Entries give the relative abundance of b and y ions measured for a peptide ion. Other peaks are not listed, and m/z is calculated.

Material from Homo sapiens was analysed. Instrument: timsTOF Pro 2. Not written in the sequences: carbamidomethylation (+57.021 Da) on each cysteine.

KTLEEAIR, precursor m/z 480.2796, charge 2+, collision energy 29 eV
	mz: 359.240, ab: 100, assignment: y3
	mz: 730.409, ab: 53, assignment: y6
	mz: 831.457, ab: 42, assignment: y7
	mz: 617.325, ab: 37, assignment: y5
	mz: 488.283, ab: 18, assignment: y4

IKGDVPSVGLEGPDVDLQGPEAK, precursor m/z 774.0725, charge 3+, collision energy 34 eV
	mz: 584.796, ab: 100, assignment: y11^2
	mz: 1071.532, ab: 53, assignment: y10
	mz: 501.267, ab: 53, assignment: y5
	mz: 613.307, ab: 53, assignment: y12^2
	mz: 513.303, ab: 44, assignment: b5
	mz: 857.436, ab: 43, assignment: y8
	mz: 853.478, ab: 38, assignment: b9
	mz: 1225.606, ab: 36, assignment: y12
	mz: 629.325, ab: 33, assignment: y6
	mz: 796.456, ab: 31, assignment: b8
	mz: 789.904, ab: 30, assignment: b16^2
	mz: 1152.626, ab: 29, assignment: b12
	mz: 1168.584, ab: 26, assignment: y11
	mz: 576.817, ab: 25, assignment: b12^2
	mz: 1040.016, ab: 25, assignment: y21^2
	mz: 742.409, ab: 25, assignment: y7
	mz: 444.245, ab: 24, assignment: y4
	mz: 732.391, ab: 24, assignment: b15^2
	mz: 1095.604, ab: 24, assignment: b11
	mz: 548.306, ab: 23, assignment: b11^2
	mz: 682.856, ab: 23, assignment: b14^2
	mz: 677.828, ab: 22, assignment: y13^2
	mz: 956.505, ab: 21, assignment: y9
	mz: 966.562, ab: 21, assignment: b10
	mz: 610.356, ab: 21, assignment: b6
	mz: 429.222, ab: 20, assignment: y8^2
	mz: 910.475, ab: 17, assignment: b18^2
	mz: 483.785, ab: 17, assignment: b10^2
	mz: 242.186, ab: 16, assignment: b2
	mz: 1354.649, ab: 16, assignment: y13
	mz: 625.343, ab: 16, assignment: b13^2
	mz: 427.243, ab: 15, assignment: b9^2
	mz: 938.986, ab: 15, assignment: b19^2
	mz: 1524.754, ab: 13, assignment: y15
	mz: 697.388, ab: 11, assignment: b7
	mz: 1691.885, ab: 11, assignment: b17
	mz: 414.235, ab: 10, assignment: b4
	mz: 349.198, ab: 9, assignment: b7^2
	mz: 855.931, ab: 9, assignment: y17^2
	mz: 734.370, ab: 8, assignment: y14^2
	mz: 1463.774, ab: 8, assignment: b15
	mz: 812.415, ab: 7, assignment: y16^2
	mz: 347.193, ab: 6, assignment: y3
	mz: 904.457, ab: 6, assignment: y18^2
	mz: 1467.733, ab: 4, assignment: y14
	mz: 762.881, ab: 4, assignment: y15^2

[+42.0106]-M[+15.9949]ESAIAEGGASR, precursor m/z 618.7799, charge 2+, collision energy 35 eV
	mz: 647.311, ab: 100, assignment: y7
	mz: 831.432, ab: 73, assignment: y9
	mz: 477.165, ab: 69, assignment: b4
	mz: 760.395, ab: 69, assignment: y8
	mz: 918.464, ab: 63, assignment: y10
	mz: 406.128, ab: 62, assignment: b3
	mz: 576.274, ab: 61, assignment: y6
	mz: 447.231, ab: 32, assignment: y5
	mz: 590.249, ab: 31, assignment: b5
	mz: 1047.506, ab: 23, assignment: y11

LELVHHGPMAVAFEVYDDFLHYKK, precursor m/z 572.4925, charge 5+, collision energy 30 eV
	mz: 507.763, ab: 100, assignment: b9^2
	mz: 543.282, ab: 71, assignment: b10^2
	mz: 614.803, ab: 55, assignment: y9^2
	mz: 442.243, ab: 49, assignment: b8^2
	mz: 688.414, ab: 45, assignment: y5
	mz: 592.816, ab: 42, assignment: b11^2
	mz: 393.716, ab: 41, assignment: b7^2
	mz: 664.338, ab: 39, assignment: y10^2
	mz: 592.345, ab: 36, assignment: b5
	mz: 356.218, ab: 33, assignment: b3
	mz: 786.426, ab: 24, assignment: b7
	mz: 950.509, ab: 23, assignment: y7
	mz: 1085.556, ab: 21, assignment: b10
	mz: 628.334, ab: 19, assignment: b12^2
	mz: 729.404, ab: 18, assignment: b6
	mz: 1228.600, ab: 17, assignment: y9
	mz: 728.859, ab: 12, assignment: y11^2
	mz: 438.271, ab: 10, assignment: y3
	mz: 575.330, ab: 10, assignment: y4
	mz: 1402.730, ab: 10, assignment: b13
	mz: 1255.662, ab: 9, assignment: b12
	mz: 835.482, ab: 8, assignment: y6

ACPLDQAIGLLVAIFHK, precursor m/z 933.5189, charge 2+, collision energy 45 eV
	mz: 284.172, ab: 100, assignment: y2
	mz: 1152.608, ab: 81, assignment: b11
	mz: 685.297, ab: 79, assignment: b6
	mz: 431.240, ab: 60, assignment: y3
	mz: 827.514, ab: 53, assignment: y7
	mz: 1309.799, ab: 49, assignment: y12
	mz: 1110.703, ab: 45, assignment: y10
	mz: 615.361, ab: 26, assignment: y5
	mz: 756.334, ab: 21, assignment: b7

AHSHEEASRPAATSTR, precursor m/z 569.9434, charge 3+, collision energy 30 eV
	mz: 703.373, ab: 100, assignment: y7
	mz: 750.363, ab: 97, assignment: y14^2
	mz: 268.145, ab: 87, assignment: y5^2
	mz: 573.797, ab: 85, assignment: y11^2
	mz: 706.847, ab: 75, assignment: y13^2
	mz: 509.275, ab: 74, assignment: y10^2
	mz: 691.279, ab: 69, assignment: b6
	mz: 433.194, ab: 65, assignment: b4
	mz: 562.237, ab: 62, assignment: b5
	mz: 296.135, ab: 60, assignment: b3
	mz: 535.283, ab: 49, assignment: y5
	mz: 638.318, ab: 40, assignment: y12^2
	mz: 209.103, ab: 37, assignment: b2
	mz: 551.755, ab: 34, assignment: b10^2
	mz: 363.199, ab: 31, assignment: y3

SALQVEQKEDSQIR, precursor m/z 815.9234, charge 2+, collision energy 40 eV
	mz: 618.321, ab: 100, assignment: y5
	mz: 1359.686, ab: 71, assignment: y11
	mz: 628.330, ab: 31, assignment: b6
	mz: 400.219, ab: 29, assignment: b4
	mz: 1128.553, ab: 29, assignment: b10
	mz: 1231.628, ab: 29, assignment: y10